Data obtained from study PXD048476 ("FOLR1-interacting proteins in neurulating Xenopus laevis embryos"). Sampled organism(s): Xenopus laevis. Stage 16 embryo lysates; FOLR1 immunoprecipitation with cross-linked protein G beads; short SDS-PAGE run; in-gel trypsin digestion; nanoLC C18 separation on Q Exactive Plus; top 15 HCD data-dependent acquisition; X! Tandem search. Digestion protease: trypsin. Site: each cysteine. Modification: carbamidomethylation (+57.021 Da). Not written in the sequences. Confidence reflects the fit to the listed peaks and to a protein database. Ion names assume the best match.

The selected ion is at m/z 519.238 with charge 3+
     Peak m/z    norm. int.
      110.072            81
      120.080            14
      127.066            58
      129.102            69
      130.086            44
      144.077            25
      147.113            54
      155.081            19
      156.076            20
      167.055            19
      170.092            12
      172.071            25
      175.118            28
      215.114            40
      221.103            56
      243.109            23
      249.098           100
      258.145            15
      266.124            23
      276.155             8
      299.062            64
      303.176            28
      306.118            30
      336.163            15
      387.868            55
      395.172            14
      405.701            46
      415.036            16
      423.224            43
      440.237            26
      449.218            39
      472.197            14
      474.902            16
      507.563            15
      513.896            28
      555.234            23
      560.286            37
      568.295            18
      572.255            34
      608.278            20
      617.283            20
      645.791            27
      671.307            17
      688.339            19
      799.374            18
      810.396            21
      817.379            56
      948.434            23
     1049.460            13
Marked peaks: 147.113 = y1 +K; 276.155 = y2 +E; 423.224 = y3 +F; 560.286 = y4 +H; 688.339 = y5 +Q; 817.379 = y6 +E; 948.434 = y7 +M; 1049.460 = y8 +T; 617.283 = y10(2+) +PS; 645.791 = y11(2+) +G; 266.124 = b2 +QH; 608.278 = b6; 129.102 = y1-H2O; 130.086 = y1-NH3; 258.145 = y2-H2O; 671.307 = y5-NH3; 336.163 = y5-NH3(2+); 799.374 = y6-H2O; 249.098 = b2-NH3; 306.118 = b3-NH3; 155.081 = internal GP; 110.072 = imm(H); 120.080 = imm(F)
Interpretation: QHGPSTMEQHFEK
Certainty: 99%
Explained intensity: 50%
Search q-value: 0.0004